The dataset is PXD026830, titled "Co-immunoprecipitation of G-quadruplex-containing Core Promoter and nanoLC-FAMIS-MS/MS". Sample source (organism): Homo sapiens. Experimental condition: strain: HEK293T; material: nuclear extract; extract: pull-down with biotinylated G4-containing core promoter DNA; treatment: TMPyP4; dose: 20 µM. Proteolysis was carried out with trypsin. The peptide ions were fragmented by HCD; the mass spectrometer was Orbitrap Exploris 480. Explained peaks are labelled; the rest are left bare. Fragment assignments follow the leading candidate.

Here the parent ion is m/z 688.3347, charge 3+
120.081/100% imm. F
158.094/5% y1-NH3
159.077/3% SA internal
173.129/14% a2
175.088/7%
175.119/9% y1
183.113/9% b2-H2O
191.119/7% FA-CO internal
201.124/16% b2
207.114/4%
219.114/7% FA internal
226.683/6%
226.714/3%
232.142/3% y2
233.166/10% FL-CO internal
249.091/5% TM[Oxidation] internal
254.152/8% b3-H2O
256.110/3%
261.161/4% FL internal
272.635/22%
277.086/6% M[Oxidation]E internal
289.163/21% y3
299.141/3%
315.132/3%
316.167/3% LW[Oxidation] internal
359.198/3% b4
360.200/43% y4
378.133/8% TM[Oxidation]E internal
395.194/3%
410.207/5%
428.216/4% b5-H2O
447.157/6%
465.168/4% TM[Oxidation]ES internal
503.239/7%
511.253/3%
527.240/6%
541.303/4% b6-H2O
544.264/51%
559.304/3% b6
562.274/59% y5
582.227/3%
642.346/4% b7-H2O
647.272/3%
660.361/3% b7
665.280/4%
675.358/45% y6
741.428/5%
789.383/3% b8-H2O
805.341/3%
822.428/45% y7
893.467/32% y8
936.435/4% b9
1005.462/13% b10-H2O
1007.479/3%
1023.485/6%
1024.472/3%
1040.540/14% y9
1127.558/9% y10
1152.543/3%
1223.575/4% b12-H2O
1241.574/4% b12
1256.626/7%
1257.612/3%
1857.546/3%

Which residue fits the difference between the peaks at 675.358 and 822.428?
The gap amounts to 147.070; the matching residue is phenylalanine (F) at residue mass 147.068.

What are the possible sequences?
LSASSLTM[Oxidation]ESFAFLW[Oxidation]AGGR [90%]

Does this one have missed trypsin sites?
Zero missed sites.

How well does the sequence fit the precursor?
The computed m/z is 688.3349; the error is therefore -0.3 ppm.

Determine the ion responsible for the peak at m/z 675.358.
Peak at m/z 675.358, assigned y6: the last 6 residues (LWAGGR), charge 1+.

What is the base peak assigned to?
The identity of the m/z 120.081 peak is imm. F: the immonium ion of phenylalanine.